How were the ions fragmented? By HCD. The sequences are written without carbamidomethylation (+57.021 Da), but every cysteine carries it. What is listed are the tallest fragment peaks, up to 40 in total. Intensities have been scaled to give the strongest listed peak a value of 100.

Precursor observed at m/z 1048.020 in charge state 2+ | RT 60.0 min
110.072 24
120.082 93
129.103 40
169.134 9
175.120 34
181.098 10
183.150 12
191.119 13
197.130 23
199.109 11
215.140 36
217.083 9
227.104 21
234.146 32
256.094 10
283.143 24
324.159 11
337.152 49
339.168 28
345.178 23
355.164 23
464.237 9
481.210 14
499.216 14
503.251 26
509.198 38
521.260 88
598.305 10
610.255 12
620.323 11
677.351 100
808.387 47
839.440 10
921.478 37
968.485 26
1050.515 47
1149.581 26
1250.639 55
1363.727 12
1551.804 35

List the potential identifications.
GSENGVTSLTVELMGVGTESK (99%)

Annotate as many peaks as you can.
129.103 → y1-H2O
197.130 → int LT-H2O
215.140 → int LT
217.083 → int SE
234.146 → y2
256.094 → b3-H2O
345.178 → y3-H2O
464.237 → y4
503.251 → y5-H2O
521.260 → y5
620.323 → y6
677.351 → y7
808.387 → y8
921.478 → y9
1050.515 → y10
1149.581 → y11
1250.639 → y12
1363.727 → y13
1551.804 → y15

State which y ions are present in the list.
y2, y4, y5, y6, y7, y8, y9, y10, y11, y12, y13 and y15.

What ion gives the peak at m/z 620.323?
m/z 620.323 is due to y6, that is, the last 6 residues (VGTESK), charge 1+.

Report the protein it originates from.
Centrosomal protein of 76 kDa (CEP76, Q8TAP6), residues 220 to 240.